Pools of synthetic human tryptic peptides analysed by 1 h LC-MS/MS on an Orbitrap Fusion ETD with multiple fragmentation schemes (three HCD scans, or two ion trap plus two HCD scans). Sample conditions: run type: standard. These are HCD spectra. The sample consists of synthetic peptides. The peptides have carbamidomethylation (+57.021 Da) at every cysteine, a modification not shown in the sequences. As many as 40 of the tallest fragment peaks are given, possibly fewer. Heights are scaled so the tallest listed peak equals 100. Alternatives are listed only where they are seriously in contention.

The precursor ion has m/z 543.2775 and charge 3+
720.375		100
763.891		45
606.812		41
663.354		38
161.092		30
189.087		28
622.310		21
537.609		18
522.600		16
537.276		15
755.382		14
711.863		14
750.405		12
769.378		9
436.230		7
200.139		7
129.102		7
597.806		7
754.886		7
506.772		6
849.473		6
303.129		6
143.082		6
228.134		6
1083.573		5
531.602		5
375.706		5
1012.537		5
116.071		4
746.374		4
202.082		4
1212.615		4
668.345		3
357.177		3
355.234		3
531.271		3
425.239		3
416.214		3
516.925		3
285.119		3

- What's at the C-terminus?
  R = arginine.

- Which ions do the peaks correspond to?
  y3 +FNR = 436.230 | y4 +W = 622.310 | y5 +K = 750.405 | y5 2+ = 375.706 | y6 +V = 849.473 | y6 2+ = 425.239 | y7 +Y = 1012.537 | y7 2+ = 506.772 | y8 +A = 1083.573 | y9 +E = 1212.615 | y9 2+ = 606.812 | y10 2+ +L = 663.354 | y11 2+ +N = 720.375 | y12 2+ +S = 763.891 | b2 +TS = 189.087 | b3 +N = 303.129 | b4 +L = 416.214 | y9-H2O 2+ = 597.806 | y11-NH3 2+ = 711.863 | y12-H2O 2+ = 754.886 | y12-NH3 2+ = 755.382 | b3-H2O = 285.119 | a2 = 161.092 | precursor-H2O 3+ = 537.276 | precursor-NH3 3+ = 537.609 | int NL-CO = 200.139 | int SN = 202.082 | int NL = 228.134 | int NLE = 357.177

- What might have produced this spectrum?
  TSNLEAYVKWFNR (firm)